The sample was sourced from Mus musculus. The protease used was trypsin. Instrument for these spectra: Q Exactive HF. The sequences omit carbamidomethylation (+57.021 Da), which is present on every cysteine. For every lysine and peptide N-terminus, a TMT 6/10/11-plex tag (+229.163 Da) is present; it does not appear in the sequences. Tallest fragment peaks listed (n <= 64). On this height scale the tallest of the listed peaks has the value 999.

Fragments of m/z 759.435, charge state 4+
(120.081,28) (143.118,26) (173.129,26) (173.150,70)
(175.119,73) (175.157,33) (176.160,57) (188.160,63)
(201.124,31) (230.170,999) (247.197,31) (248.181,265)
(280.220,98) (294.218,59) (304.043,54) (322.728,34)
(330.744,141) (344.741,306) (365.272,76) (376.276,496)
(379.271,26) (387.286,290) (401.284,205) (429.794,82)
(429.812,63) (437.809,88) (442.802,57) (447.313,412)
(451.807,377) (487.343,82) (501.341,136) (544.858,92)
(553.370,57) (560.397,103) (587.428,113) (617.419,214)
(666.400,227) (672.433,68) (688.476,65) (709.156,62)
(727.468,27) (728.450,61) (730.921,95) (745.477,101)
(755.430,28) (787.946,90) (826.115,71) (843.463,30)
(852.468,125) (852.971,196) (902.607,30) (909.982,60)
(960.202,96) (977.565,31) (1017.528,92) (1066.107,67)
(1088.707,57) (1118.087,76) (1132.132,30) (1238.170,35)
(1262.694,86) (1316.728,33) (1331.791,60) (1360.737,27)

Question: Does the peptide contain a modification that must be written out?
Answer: Negative.

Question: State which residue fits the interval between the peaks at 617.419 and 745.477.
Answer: Observed difference: 128.058. Matching residue: glutamine (Q). Residue mass: 128.059.

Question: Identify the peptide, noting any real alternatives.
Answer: KTITVSQDEGVRPSTTMQGLAK (confident, 99%)

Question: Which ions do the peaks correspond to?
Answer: 173.13 int. TV-28, 201.12 int. TV, 230.17 tag ion, 294.22 b1^2, 344.74 b2^2, 376.28 y1, 401.28 b3^2, 442.80 b4-18^2, 447.31 y2, 451.81 b4^2, 501.34 b5^2, 544.86 b6^2, 560.40 y3, 587.43 b1, 617.42 y4, 666.40 b8^2, 688.48 b2, 728.45 y5-17, 730.92 b9^2, 745.48 y5, 787.95 y13^2, 843.46 y14-18^2, 852.47 y14^2, 852.97 y14^2 M+1, 902.61 b4, 909.98 y15^2, 977.57 y7, 1017.53 y17^2, 1088.71 b6, 1238.17 b19^2, 1262.69 y10, 1331.79 b8

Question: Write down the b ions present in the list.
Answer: b1, b2, b3, b4, b5, b6, b8, b9 and b19.

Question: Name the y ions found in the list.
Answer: y1, y2, y3, y4, y5, y7, y10, y13, y14, y15 and y17.

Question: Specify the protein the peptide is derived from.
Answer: 3-ketoacyl-CoA thiolase A, peroxisomal (Acaa1a, Q921H8), residues 238 to 259; number of other genes with the same peptide: 1.